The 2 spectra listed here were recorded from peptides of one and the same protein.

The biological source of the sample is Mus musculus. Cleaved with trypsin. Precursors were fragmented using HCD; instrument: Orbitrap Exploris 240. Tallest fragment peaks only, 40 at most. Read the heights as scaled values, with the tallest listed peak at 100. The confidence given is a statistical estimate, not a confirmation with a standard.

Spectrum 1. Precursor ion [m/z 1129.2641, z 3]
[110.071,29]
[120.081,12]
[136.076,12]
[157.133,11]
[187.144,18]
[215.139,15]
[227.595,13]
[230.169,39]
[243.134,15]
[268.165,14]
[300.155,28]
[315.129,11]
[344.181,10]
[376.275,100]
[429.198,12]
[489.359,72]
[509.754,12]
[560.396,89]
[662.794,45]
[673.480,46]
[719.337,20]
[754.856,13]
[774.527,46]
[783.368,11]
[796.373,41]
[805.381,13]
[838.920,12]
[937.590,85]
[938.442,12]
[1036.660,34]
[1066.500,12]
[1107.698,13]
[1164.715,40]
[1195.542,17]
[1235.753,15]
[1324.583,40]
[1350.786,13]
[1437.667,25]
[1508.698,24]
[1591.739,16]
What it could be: {"LADLMEQHQEELATIEALDAGAVYTLALK[TMT6plex]": 0.99}
Assigned peaks: 110.07 [imm H]; 136.08 [imm Y]; 157.13 [a2]; 187.14 [int. TI-CO]; 215.14 [int. TI]; 230.17 [cleaved tag]; 243.13 [int. EL]; 300.16 [b3]; 315.13 [int. DAGA]; 344.18 [int. TIE]; 376.28 [y1]; 429.20 [int. EALD]; 489.36 [y2]; 560.40 [y3]; 662.79 [b11²⁺]; 673.48 [y4]; 719.34 [b12²⁺]; 754.86 [b13²⁺]; 774.53 [y5]; 783.37 [b7-H2O]; 796.37 [b14-H2O²⁺]; 805.38 [b14²⁺]; 937.59 [y6]; 938.44 [b8]; 1036.66 [y7]; 1066.50 [b9]; 1107.70 [y8]; 1164.72 [y9]; 1195.54 [b10]; 1235.75 [y10]; 1324.58 [b11]; 1350.79 [y11]; 1437.67 [b12]; 1508.70 [b13]; 1591.74 [b14-H2O]

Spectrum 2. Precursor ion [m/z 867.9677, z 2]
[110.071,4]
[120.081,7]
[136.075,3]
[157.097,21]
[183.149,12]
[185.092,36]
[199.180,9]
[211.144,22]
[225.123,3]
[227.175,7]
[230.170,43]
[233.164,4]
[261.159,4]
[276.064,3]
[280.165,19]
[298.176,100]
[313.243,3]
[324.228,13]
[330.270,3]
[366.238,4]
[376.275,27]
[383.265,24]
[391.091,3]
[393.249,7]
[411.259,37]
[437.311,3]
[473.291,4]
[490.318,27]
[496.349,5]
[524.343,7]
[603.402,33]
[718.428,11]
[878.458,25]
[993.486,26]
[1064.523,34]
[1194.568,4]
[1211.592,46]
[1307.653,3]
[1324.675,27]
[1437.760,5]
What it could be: {"SPLIIFADC[Carbamidomethyl]DLNK[TMT6plex]": 0.99}
Assigned peaks: 120.08 [imm F]; 157.10 [a2]; 183.15 [int. PL-CO]; 185.09 [b2]; 199.18 [int. LI-CO]; 211.14 [int. PL]; 227.18 [int. LI]; 230.17 [cleaved tag]; 233.16 [int. IF-CO]; 261.16 [int. IF]; 276.06 [int. DC[Carbamidomethyl]]; 280.17 [b3-H2O]; 298.18 [b3]; 324.23 [int. PLI]; 376.28 [y1]; 383.27 [a4]; 391.09 [int. DC[Carbamidomethyl]D]; 393.25 [b4-H2O]; 411.26 [b4]; 437.31 [int. PLII]; 473.29 [y2-NH3]; 490.32 [y2]; 496.35 [a5]; 524.34 [b5]; 603.40 [y3]; 718.43 [y4]; 878.46 [y5]; 993.49 [y6]; 1064.52 [y7]; 1194.57 [y8-NH3]; 1211.59 [y8]; 1307.65 [y9-NH3]; 1324.68 [y9]; 1437.76 [y10]

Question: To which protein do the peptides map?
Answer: Cytosolic 10-formyltetrahydrofolate dehydrogenase (Aldh1l1, Q8R0Y6).

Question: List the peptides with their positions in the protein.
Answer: LADLMEQHQEELATIEALDAGAVYTLALK (492-520), SPLIIFADCDLNK (678-690).

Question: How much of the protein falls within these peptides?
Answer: 5% of the protein: 42 of 902 residues.